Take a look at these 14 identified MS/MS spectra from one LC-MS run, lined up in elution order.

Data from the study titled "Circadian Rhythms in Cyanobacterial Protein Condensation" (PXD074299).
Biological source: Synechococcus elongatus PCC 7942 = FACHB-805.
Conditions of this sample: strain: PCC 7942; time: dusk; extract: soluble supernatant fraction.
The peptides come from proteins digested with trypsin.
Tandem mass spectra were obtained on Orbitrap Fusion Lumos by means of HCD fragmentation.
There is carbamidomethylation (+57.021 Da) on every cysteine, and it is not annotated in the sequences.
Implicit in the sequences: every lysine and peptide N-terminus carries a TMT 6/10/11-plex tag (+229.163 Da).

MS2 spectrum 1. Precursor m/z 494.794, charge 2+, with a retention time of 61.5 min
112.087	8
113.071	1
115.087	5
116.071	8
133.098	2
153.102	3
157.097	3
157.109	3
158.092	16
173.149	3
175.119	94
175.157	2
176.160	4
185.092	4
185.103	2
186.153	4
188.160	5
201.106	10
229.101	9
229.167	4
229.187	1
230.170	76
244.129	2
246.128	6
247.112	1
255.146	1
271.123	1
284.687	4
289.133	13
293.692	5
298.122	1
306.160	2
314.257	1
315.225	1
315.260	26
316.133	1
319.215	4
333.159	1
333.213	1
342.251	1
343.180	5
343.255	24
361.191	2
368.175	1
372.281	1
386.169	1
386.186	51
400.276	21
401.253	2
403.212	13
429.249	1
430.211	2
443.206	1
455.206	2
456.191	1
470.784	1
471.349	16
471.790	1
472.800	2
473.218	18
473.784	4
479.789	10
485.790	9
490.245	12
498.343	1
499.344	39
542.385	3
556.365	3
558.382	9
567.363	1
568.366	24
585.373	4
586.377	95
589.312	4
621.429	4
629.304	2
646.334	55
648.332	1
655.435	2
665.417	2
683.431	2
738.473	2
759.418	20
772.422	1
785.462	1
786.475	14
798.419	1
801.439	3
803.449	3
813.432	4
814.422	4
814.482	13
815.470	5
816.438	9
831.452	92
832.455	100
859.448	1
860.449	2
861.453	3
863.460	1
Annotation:
ion	m/z
b4	586.377
y1	175.119
cleaved tag	230.170
y6	646.334
y3-NH3	386.186
b3	499.344
a1	315.260
b1	343.255
b4-H2O	568.366
b2	400.276
y4-NH3	473.218
y1-NH3	158.092
a3	471.349
y2-NH3	289.133
y3	403.212
y4	490.245
PM-CO internal	201.106
PM internal	229.101
a4	558.382
p-H2O++	485.790
imm R-NH3	112.087
y5	589.312
SP internal	185.092
GV internal	157.097
y1-H2O	157.109
b5	683.431
y6-NH3	629.304
b5-H2O	665.417
y2	306.160
GVS internal	244.129
a5	655.435
SPM-H2O internal	298.122
SPM internal	316.133
a2	372.281
Call: IGVSPMR, 99%
Chemical formula: C40[13C]4H78N11[15N]O11S

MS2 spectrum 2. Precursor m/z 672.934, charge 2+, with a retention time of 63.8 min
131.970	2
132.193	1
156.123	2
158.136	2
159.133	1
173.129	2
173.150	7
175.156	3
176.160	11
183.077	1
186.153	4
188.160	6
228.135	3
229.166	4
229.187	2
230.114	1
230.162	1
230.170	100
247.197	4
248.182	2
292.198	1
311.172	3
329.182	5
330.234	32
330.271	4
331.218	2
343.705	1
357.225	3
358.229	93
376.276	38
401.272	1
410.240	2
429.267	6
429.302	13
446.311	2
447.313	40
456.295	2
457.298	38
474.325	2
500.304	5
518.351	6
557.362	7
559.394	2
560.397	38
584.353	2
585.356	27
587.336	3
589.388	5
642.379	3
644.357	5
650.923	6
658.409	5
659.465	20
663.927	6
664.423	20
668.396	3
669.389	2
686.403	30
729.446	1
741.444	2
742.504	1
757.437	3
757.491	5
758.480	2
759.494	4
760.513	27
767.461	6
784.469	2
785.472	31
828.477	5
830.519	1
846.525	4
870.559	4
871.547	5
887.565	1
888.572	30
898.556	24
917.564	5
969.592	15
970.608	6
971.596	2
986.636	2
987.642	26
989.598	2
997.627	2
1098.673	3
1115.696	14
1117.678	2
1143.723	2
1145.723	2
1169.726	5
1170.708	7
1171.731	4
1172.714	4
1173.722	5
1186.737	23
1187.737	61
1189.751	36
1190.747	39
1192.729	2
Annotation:
ion	m/z
cleaved tag	230.170
b1	358.229
y2	447.313
y3	560.397
b2	457.298
y1	376.276
y4++	330.234
b5	785.472
b4	686.403
y6	888.572
y5	760.513
b3	585.356
y7	987.642
b6	898.556
y4	659.465
p-NH3++	664.423
b7	969.592
a2	429.302
a3	557.362
p-H2O++	663.927
y7-NH3	970.608
b5-H2O	767.461
a4	658.409
y6-NH3	871.547
VQT internal	329.182
y6-H2O	870.559
VQ internal	228.135
VQT-H2O internal	311.172
b4-H2O	668.396
y7-NH3 M+1	971.596
b4-H2O M+1	669.389
QT internal	230.114
y5-H2O	742.504
Call: QVQTVLAK, 99%
Chemical formula: C55[13C]8H111N13[15N]2O16
Probable second peptide in the scan: QAASGLAAAK/2 at m/z 673.41, with b2 429.267, b3 500.304, y3 518.351, b4 587.336, y4 589.388, b5 644.357, b6 757.437, y6 759.494, b7 828.477, y7 846.525, y8 917.564

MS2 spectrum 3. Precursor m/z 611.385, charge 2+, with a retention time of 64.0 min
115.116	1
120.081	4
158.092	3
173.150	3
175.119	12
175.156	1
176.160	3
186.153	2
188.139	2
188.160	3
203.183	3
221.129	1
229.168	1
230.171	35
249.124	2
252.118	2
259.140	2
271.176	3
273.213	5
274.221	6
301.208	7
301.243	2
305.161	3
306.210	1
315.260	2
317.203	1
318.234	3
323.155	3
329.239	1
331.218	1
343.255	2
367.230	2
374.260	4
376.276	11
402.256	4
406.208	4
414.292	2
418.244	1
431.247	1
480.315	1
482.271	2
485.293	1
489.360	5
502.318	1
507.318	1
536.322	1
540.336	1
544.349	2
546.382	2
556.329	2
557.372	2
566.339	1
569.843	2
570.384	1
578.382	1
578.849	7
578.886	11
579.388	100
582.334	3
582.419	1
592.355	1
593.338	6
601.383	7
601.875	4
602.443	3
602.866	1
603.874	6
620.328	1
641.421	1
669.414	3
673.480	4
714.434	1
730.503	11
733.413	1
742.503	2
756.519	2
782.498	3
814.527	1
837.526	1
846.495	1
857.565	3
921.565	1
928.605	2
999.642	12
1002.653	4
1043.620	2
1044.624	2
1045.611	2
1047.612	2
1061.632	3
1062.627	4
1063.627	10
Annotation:
ion	m/z
p-CH4SO++	579.388
cleaved tag	230.171
y1	376.276
b1	301.208
y2	489.360
a1	273.213
a2	374.260
b2	402.256
y4	673.480
y6-CH4SO	857.565
b5-CH4SO	669.414
y3	602.443
b6-CH4SO	782.498
b4-CH4SO	556.329
y5-CH4SO	756.519
b3-CH4SO	485.293
y6	921.565
b4	620.328
b5	733.413
b6	846.495
Call: ATM[+15.9949]ALLK, 90%
Chemical formula: C49[13C]8H102N10[15N]2O14S
Protein match: Nitrate/nitrite binding protein NrtA (nrtA, P38043)
Protein positions: 283-289

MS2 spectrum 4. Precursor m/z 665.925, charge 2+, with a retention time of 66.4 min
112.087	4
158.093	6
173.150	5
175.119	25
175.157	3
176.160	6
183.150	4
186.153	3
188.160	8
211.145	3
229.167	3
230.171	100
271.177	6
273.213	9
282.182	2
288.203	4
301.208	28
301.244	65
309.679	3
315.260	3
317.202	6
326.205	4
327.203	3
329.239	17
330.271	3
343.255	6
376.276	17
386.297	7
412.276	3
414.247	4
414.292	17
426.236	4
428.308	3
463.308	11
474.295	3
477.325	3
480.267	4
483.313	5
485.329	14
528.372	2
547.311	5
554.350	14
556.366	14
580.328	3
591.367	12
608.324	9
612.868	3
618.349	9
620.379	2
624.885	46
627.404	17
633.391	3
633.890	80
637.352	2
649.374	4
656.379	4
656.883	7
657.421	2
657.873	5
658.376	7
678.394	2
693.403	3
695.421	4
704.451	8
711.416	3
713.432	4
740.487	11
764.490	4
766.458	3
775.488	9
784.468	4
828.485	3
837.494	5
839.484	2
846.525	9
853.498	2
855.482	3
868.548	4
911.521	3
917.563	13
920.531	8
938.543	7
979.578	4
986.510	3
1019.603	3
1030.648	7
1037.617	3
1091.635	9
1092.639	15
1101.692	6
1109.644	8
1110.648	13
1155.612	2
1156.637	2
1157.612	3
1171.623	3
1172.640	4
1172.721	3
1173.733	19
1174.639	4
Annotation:
ion	m/z
cleaved tag	230.171
b1	301.208
b5	627.404
b2	414.292
y1	376.276
b3	485.329
b4	556.366
y7	917.563
y3	591.367
y2	463.308
b6	740.487
y6	846.525
a1	273.213
y5	775.488
y4	704.451
y8	1030.648
b8-NH3	938.543
a2	386.297
b7	868.548
IAAA internal	327.203
p-NH3++	657.421
a4	528.372
Call: AIAAAIQSK, 99%
Chemical formula: C54[13C]8H109N13[15N]2O16
Protein match: NAD-dependent epimerase/dehydratase domain-containing protein (Synpcc7942_1160, Q31P29)
Protein positions: 15-23

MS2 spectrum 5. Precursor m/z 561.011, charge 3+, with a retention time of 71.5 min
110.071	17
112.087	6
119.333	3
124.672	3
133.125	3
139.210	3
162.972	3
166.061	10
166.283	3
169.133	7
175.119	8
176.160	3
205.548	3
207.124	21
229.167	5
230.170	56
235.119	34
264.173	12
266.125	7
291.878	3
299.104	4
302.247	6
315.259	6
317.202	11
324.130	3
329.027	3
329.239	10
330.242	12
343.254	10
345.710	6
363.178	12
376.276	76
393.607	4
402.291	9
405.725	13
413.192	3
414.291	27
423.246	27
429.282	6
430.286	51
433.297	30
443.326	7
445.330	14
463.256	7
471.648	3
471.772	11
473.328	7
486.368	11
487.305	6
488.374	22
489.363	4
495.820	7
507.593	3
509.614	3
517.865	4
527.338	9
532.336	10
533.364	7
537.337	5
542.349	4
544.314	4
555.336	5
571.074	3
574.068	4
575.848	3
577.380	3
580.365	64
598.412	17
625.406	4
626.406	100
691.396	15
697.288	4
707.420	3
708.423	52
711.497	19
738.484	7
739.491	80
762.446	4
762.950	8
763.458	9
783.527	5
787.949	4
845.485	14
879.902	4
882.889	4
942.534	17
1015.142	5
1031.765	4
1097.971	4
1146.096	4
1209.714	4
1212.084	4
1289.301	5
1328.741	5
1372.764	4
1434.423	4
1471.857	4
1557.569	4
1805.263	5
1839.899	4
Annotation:
ion	m/z
b4	626.406
b5	739.491
y1	376.276
y3	580.365
cleaved tag	230.170
y4	708.423
b2	430.286
PH internal	235.119
y2	433.297
y5++	423.246
PH-CO internal	207.124
a5	711.497
a4	598.412
imm H	110.071
y6	942.534
y4-NH3	691.396
y5	845.485
PHQ internal	363.178
b1	317.202
y6++	471.772
b3	527.338
a2	402.291
y6-NH3++	463.256
HQ internal	266.125
b7++	487.305
p-NH3+++	555.336
HQF internal	413.192
Call: SLPVLPHQFGK, 99%
Chemical formula: C74[13C]8H131N17[15N]2O18

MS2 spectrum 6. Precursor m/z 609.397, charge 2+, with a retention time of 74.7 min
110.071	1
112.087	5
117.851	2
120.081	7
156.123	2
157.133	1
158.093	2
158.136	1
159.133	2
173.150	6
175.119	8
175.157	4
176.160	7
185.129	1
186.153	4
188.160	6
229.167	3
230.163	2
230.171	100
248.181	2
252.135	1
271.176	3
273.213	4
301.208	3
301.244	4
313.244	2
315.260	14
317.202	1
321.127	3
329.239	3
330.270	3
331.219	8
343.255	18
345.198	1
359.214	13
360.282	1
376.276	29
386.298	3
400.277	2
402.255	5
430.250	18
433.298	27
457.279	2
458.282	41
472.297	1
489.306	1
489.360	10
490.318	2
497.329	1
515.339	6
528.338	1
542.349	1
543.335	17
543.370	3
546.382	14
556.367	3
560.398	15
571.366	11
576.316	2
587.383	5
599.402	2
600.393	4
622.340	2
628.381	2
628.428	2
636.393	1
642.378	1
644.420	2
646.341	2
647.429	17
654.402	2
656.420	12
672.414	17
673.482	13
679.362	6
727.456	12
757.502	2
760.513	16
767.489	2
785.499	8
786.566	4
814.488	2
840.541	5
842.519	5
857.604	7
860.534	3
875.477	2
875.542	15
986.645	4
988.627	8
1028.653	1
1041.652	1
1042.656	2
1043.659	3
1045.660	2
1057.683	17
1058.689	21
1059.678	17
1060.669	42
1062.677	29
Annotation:
ion	m/z
cleaved tag	230.171
b2	458.282
y1	376.276
y2	433.298
b1	343.255
b4	672.414
y4	647.429
y5	760.513
y6	875.542
y3	546.382
a1	315.260
b3	571.366
b5	785.499
b6	842.519
p-H2O++	600.393
a3	543.370
a5	757.502
b4-H2O	654.402
b5-H2O	767.489
a4	644.420
Call: LDITIGK, 99%
Chemical formula: C50[13C]8H102N10[15N]2O15
Probable second peptide in the scan: EAILALK/2 at m/z 608.41, with b2 430.250, y2 489.360, b3 543.335, y3 560.398, b4 656.420, y4 673.482, b5 727.456, y5 786.566, b6 840.541, y6 857.604

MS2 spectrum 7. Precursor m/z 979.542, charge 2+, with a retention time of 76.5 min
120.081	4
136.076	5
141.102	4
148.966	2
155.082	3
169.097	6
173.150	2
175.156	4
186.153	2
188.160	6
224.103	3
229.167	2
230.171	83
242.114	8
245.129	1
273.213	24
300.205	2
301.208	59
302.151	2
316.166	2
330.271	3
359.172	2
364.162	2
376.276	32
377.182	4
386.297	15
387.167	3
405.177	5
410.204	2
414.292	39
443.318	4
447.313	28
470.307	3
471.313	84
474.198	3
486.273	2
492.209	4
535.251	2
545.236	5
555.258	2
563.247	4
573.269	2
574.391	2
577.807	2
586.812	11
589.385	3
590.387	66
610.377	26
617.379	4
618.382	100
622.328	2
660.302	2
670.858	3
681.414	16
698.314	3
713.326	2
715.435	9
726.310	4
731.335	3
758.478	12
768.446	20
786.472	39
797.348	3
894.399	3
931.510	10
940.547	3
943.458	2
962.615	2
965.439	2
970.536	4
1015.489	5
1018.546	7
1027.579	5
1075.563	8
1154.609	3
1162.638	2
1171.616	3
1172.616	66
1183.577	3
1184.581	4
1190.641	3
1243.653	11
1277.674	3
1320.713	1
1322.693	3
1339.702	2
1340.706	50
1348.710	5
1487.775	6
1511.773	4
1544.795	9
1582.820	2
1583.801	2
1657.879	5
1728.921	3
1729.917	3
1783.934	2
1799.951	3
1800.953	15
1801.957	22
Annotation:
ion	m/z
b4	618.382
b3	471.313
cleaved tag	230.171
a4	590.387
y9	1172.616
b1	301.208
y11	1340.706
b2	414.292
b6	786.472
y1	376.276
y2	447.313
y3	610.377
a1	273.213
y5	768.446
y4	681.414
a2	386.297
a6	758.478
y10	1243.653
y9++	586.812
y6	931.510
y13	1544.795
b5	715.435
PGS internal	242.114
y8	1075.563
y7	1018.546
y12	1487.775
PA internal	169.097
imm Y	136.076
b12	1348.710
PGSY internal	405.177
y14	1657.879
b9	1027.579
imm F	120.081
PGSYS internal	492.209
PGSYSA internal	563.247
a3	443.318
b13	1511.773
p-H2O++	970.536
PA-CO internal	141.102
y9-H2O	1154.609
PG internal	155.082
b10	1190.641
PGS-H2O internal	224.103
b11	1277.674
b8	940.547
y11-H2O	1322.693
y11++	670.858
y10++	622.328
PAPGS internal	410.204
b14 M+1	1583.801
b14	1582.820
y9-H2O++	577.807
a10	1162.638
GFP internal	302.151
FPA internal	316.166
PAPGSY internal	573.269
a12	1320.713
FP internal	245.129
Call: ALGFPAPGSYSAYAK, 99%
Chemical formula: C87[13C]8H142N18[15N]2O24

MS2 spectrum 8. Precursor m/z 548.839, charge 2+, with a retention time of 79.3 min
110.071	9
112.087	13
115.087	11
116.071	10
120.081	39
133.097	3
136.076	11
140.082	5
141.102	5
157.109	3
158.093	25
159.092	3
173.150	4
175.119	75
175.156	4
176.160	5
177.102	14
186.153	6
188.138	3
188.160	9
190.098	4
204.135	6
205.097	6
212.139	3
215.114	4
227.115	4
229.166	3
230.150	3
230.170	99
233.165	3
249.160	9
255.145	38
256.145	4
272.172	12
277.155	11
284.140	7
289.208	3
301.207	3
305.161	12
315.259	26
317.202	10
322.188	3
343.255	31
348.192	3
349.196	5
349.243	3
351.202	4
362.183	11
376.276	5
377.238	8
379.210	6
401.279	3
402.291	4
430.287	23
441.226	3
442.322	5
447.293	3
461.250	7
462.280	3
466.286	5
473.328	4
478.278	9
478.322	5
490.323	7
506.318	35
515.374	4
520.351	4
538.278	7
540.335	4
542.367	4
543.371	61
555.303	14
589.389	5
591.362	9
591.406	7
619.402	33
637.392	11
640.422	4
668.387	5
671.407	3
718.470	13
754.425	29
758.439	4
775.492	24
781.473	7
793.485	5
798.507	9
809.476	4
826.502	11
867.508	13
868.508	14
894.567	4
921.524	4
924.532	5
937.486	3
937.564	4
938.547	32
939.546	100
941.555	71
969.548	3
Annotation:
ion	m/z
cleaved tag	230.170
y1	175.119
imm F	120.081
b2	506.318
b3	619.402
b1	343.255
y6	754.425
a1	315.259
y1-NH3	158.093
b5	775.492
imm R-NH3	112.087
b4	718.470
y2-NH3	305.161
y3-NH3	362.183
imm Y	136.076
y5	591.362
y4	478.278
y4-NH3	461.250
a3	591.406
y3	379.210
a2	478.322
y1-H2O	157.109
y2	322.188
Call: IYIVGFR, 99%
Chemical formula: C51[13C]4H86N11[15N]O11
Protein match: Cytosine-specific methyltransferase (Synpcc7942_2460, Q31KC9)
Protein positions: 241-247

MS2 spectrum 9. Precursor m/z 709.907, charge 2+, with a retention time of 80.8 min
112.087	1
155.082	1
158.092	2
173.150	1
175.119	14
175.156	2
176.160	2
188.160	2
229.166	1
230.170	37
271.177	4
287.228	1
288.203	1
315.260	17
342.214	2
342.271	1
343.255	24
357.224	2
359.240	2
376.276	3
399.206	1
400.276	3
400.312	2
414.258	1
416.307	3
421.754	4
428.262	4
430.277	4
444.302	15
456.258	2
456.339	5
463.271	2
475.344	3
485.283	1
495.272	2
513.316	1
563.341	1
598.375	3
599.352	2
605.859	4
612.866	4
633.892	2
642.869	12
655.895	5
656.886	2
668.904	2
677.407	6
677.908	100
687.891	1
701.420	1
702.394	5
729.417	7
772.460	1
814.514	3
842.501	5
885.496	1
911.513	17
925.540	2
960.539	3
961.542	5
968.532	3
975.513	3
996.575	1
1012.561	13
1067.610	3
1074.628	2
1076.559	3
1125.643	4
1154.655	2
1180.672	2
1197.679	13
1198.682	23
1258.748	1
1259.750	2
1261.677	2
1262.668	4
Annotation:
ion	m/z
p-CH4SO++	677.908
cleaved tag	230.170
b1	343.255
y9-CH4SO	911.513
a1	315.260
b2	444.302
y1	175.119
y10-CH4SO	1012.561
b5	729.417
b6	842.501
y4	430.277
y2-NH3	271.177
b4	598.375
a6	814.514
y9	975.513
b9-CH4SO	1067.610
a2	416.307
y10	1076.559
y3-NH3	342.214
b7-CH4SO	925.540
y1-NH3	158.092
y3	359.240
b8-CH4SO	996.575
a5	701.420
y5-CH4SO	513.316
PGML internal	399.206
y2	288.203
imm R-NH3	112.087
Call: ITPGMLM[+15.9949]AALR, 99%
Chemical formula: C59[13C]4H112N15[15N]O16S2
Protein match: Dihydroxy-acid dehydratase (ilvD, Q31QL1)
Protein positions: 125-135

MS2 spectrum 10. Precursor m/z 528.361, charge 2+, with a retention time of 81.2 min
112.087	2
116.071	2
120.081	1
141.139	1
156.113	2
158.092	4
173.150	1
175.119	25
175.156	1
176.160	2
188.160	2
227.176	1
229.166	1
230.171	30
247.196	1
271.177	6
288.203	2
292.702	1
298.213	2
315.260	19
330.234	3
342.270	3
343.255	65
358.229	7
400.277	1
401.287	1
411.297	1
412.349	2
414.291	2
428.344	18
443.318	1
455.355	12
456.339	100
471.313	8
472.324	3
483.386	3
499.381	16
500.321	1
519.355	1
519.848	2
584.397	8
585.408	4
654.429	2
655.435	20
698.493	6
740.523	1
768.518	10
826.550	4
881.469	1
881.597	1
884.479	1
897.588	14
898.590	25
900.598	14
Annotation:
ion	m/z
cleaved tag	230.171
y1	175.119
b4	655.435
b5	768.518
b2	471.313
b3	584.397
b1	358.229
y6	698.493
y2-NH3	271.177
y1-NH3	158.092
y5	585.408
a1	330.234
y4	472.324
p-NH3++	519.848
LLA internal	298.213
y2	288.203
imm R-NH3	112.087
a5	740.523
p-H2O++	519.355
a2	443.318
LLAI internal	411.297
b6	881.597
y3	401.287
Call: QLLAILR, 99%
Chemical formula: C46[13C]4H91N12[15N]O11
Protein match: Ribonuclease II (Synpcc7942_1546, Q31MZ3)
Protein positions: 277-283

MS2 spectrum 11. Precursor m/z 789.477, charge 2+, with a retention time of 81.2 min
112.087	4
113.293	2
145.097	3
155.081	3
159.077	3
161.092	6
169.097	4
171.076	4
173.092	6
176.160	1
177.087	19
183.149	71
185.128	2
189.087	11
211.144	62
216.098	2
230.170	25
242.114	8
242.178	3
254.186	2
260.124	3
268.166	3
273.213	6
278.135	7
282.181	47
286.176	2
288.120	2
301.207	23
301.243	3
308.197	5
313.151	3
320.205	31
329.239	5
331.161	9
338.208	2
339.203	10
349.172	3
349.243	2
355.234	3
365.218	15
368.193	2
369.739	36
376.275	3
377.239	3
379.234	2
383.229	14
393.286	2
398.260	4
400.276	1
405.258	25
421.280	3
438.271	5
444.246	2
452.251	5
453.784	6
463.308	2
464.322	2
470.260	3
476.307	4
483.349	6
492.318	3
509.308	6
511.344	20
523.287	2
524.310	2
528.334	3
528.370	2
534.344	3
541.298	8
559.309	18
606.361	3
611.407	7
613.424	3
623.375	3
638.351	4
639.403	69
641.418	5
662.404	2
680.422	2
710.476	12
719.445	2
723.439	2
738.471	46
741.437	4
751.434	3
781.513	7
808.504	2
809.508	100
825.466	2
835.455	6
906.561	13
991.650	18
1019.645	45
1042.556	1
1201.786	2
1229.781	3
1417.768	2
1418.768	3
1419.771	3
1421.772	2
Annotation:
ion	m/z
b6	809.508
PI-CO internal	183.149
b4	639.403
PI internal	211.144
API internal	282.181
b5	738.471
b8	1019.645
cleaved tag	230.170
b1	301.207
b3	511.344
y2	177.087
a8	991.650
y6	559.309
PLAT internal	383.229
b7	906.561
a5	710.476
TS internal	189.087
PIQ internal	339.203
y4-H2O	331.161
y6-H2O	541.298
a4	611.407
a6	781.513
y3	278.135
PIQVA internal	509.308
TS-CO internal	161.092
a3	483.349
AT internal	173.092
a1	273.213
PIP internal	308.197
PIQV internal	438.271
AP internal	169.097
b2	398.260
TS-H2O internal	171.076
VAP internal	268.166
y2-H2O	159.077
y4	349.172
PLATS internal	470.260
PIPL internal	421.280
b10	1229.781
y3-H2O	260.124
PIQVAP internal	606.361
y8-H2O	751.434
PIPLA internal	492.318
AT-CO internal	145.097
AT-H2O internal	155.081
APIP internal	379.234
LA internal	185.128
y5-H2O	444.246
a10	1201.786
LAT internal	286.176
Call: APIQVAPIPLATSA, 99%
Chemical formula: C70[13C]4H125N16[15N]O20
Protein match: Nitrate import ATP-binding protein NrtC (nrtC, P38045)
Protein positions: 646-659

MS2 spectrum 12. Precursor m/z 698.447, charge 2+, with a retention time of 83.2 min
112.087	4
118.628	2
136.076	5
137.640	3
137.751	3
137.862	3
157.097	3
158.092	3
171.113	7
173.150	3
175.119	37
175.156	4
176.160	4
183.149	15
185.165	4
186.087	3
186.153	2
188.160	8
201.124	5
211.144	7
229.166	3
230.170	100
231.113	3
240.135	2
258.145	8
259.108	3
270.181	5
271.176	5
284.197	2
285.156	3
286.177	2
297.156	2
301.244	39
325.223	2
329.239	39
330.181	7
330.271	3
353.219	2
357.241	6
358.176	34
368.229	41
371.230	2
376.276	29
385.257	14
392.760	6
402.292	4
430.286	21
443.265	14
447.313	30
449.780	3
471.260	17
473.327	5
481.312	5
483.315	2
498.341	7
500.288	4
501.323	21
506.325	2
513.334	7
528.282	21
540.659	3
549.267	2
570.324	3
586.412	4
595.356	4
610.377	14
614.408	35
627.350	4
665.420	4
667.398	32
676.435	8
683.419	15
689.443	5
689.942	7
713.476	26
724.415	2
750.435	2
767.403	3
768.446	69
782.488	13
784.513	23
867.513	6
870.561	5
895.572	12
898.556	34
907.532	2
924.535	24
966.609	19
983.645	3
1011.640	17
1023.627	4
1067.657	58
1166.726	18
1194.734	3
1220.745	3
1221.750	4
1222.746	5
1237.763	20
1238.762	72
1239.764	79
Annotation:
ion	m/z
cleaved tag	230.170
y10	1067.657
y3-NH3	368.229
b1	329.239
a1	301.244
y1	175.119
b4	614.408
b7	898.556
b5	713.476
b6	784.513
b3	501.323
b2	430.286
y9	966.609
b8	1011.640
y6	683.419
y3	385.257
y7	782.488
y8	895.572
y4	498.341
p-NH3++	689.942
a7	870.561
y4-NH3	481.312
y2-NH3	271.176
p-H2O++	689.443
a3	473.327
y5-NH3	595.356
a2	402.292
imm R-NH3	112.087
a4	586.412
VAN internal	285.156
a8	983.645
y1-NH3	158.092
b3-H2O	483.315
TAL internal	286.177
ALV internal	284.197
Call: VTALVANLPIR, 99%
Chemical formula: C61[13C]4H115N16[15N]O16
Protein match: Cell division topological specificity factor (minE, Q31PU2)
Protein positions: 72-82

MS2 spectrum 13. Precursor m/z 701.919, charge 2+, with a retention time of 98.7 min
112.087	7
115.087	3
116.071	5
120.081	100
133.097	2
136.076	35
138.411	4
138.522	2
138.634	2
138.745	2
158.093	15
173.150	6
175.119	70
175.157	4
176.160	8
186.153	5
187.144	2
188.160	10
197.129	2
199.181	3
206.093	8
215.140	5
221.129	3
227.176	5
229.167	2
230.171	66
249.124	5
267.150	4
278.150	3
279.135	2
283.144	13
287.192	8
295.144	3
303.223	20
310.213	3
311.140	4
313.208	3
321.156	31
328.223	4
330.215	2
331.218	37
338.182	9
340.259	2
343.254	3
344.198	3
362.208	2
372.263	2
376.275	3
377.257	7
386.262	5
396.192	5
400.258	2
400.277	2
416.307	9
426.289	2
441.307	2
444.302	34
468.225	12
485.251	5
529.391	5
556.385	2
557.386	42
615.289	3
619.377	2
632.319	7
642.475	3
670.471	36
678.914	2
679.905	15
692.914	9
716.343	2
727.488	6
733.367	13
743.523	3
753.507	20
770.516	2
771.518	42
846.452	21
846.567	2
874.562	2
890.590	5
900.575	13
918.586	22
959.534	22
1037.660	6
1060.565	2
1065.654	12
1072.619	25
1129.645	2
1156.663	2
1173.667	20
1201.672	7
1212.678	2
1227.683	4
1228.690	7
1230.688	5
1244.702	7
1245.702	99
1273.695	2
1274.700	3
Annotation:
ion	m/z
imm F	120.081
y1	175.119
cleaved tag	230.171
b5	771.518
b3	557.386
b1	331.218
b4	670.471
imm Y	136.076
b2	444.302
y2-NH3	321.156
y8	1072.619
y7	959.534
b6	918.586
y6	846.452
a1	303.223
b5-H2O	753.507
y1-NH3	158.093
y5	733.367
FY-CO internal	283.144
b6-H2O	900.575
b7	1065.654
y3-NH3	468.225
p-H2O++	692.914
y2	338.182
a2	416.307
y4	632.319
imm R-NH3	112.087
a7	1037.660
TF internal	249.124
y3	485.251
a3	529.391
LL internal	227.176
TFF internal	396.192
a6	890.590
LT internal	215.140
LLT internal	328.223
FF-CO internal	267.150
FY internal	311.140
FF internal	295.144
a4	642.475
LTF-H2O internal	344.198
TF-CO internal	221.129
a5	743.523
LL-CO internal	199.181
LLT-H2O internal	310.213
y4-NH3	615.289
b2-H2O	426.289
LT-H2O internal	197.129
LLLT internal	441.307
y5-NH3	716.343
LLL internal	340.259
LTF internal	362.208
LT-CO internal	187.144
Call: TLLLTFFYR, 99%
Chemical formula: C67[13C]4H108N13[15N]O15
Protein match: DNA gyrase subunit B (SEB0035, Q8GIT7)
Protein positions: 516-524

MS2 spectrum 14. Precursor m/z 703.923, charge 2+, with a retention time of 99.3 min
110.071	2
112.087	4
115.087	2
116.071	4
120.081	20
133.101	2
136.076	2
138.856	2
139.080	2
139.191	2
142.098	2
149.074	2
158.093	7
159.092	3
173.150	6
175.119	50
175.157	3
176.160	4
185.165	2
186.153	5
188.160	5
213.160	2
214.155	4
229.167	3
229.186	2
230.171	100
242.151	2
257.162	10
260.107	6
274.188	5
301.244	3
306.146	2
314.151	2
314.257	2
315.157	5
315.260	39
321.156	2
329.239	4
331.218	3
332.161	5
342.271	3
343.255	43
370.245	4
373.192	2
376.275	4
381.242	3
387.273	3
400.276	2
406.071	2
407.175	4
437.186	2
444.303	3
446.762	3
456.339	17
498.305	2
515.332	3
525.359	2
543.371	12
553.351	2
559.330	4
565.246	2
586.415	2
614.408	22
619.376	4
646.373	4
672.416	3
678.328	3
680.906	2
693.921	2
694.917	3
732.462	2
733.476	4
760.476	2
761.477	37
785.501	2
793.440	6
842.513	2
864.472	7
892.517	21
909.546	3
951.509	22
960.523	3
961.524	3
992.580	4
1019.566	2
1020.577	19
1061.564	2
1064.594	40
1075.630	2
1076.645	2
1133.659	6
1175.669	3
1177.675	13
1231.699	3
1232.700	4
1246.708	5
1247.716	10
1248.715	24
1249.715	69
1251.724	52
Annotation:
ion	m/z
cleaved tag	230.171
y1	175.119
b1	343.255
y9	1064.594
a1	315.260
b5	761.477
b4	614.408
y8	951.509
b6	892.517
imm F	120.081
b7	1020.577
b2	456.339
b3	543.371
y2-NH3	257.162
y7	864.472
y1-NH3	158.093
MQ internal	260.107
y6	793.440
b8	1133.659
y2	274.188
y5	646.373
imm R-NH3	112.087
a7	992.580
QI-CO internal	214.155
y3-NH3	370.245
FMQ internal	407.175
a5	733.476
y4	515.332
y3	387.273
p-H2O++	694.917
SAF internal	306.146
y4-NH3	498.305
a4	586.415
IV internal	213.160
MQI internal	373.192
IV-CO internal	185.165
QI internal	242.151
SAFM internal	437.186
b3-H2O	525.359
Call: ILSAFMQIVR, 99%
Chemical formula: C62[13C]4H112N15[15N]O15S
Protein match: Phosphate-specific transport system accessory protein PhoU (Synpcc7942_1912, Q31LX7)
Protein positions: 90-99